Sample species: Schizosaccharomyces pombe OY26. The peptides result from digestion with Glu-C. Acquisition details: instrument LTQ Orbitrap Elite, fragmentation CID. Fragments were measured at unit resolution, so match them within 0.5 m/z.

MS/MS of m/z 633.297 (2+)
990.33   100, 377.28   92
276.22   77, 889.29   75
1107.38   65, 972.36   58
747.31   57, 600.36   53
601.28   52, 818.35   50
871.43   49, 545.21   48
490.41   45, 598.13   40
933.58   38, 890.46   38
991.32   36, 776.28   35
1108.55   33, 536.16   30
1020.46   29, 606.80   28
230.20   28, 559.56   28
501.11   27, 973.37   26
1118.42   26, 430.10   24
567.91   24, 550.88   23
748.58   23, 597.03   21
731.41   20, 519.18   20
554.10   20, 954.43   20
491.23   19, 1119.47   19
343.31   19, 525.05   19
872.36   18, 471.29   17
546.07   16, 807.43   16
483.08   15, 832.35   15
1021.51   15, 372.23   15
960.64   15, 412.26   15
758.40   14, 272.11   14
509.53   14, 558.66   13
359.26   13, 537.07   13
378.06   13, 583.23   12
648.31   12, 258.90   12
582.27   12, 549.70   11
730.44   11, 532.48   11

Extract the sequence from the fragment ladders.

With m/z 633.297 and charge 2+, the precursor has a neutral mass of 1264.579 Da.

y series, read from the C-terminus, beginning at water plus a proton (19.018):
y2 276.22: +257.20 = a gap that could be A + W, or C(+57.02) + P, or E + K/Q, or R + T
y3 377.28: +101.06 = T
y4 490.41: +113.13 = L/I
y6 747.31: +256.90 = a gap that could be A + W, or C(+57.02) + P, or E + K/Q, or R + T
y7 818.35: +71.04 = A
y8 933.58: +115.23 = D
y9 1020.46: +86.88 = S
y10 1107.38: +86.92 = S
How far from the last y ion to MH+? 158.21 = a gap that could be A + S, or G + T

Stepping through the b ions from the N-terminus, beginning from a proton (1.007):
b? 519.18: +518.17 = unidentified residues
b? 648.31: +129.13 = E
b? 776.28: +127.97 = K/Q
b? 889.29: +113.01 = L/I
b? 990.33: +101.04 = T
b? 1118.42: +128.09 = K/Q
Difference between MH+ less water and the last b ion: 129.16 = E

Combined: [158.21]SSDAE(K/Q)LT(K/Q)E. These steps give only the mass of each gap. Leu and Ile weigh the same, so both are written L.

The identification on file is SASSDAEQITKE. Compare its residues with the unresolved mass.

- SA: calculated 158.069, observed 158.21
The whole peptide comes to 1264.578 Da, against 1264.579 measured.

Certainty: 0.99
Marked peaks: b10 990.33; y3 377.28; y2 276.22; b9 889.29; y10 1107.38; b10-H2O 972.36; y6 747.31; y7 818.35; b9-H2O 871.43; y4 490.41; y8 933.58; b9+i 890.46; b10+i 991.32; b8 776.28; y10+i 1108.55; y9 1020.46; b6-H2O 501.11; b11 1118.42; b5-H2O 430.10; b6 519.18; y4+i 491.23; b11+i 1119.47; y9+i 1021.51; b8-H2O 758.40; y3-H2O 359.26; b7 648.31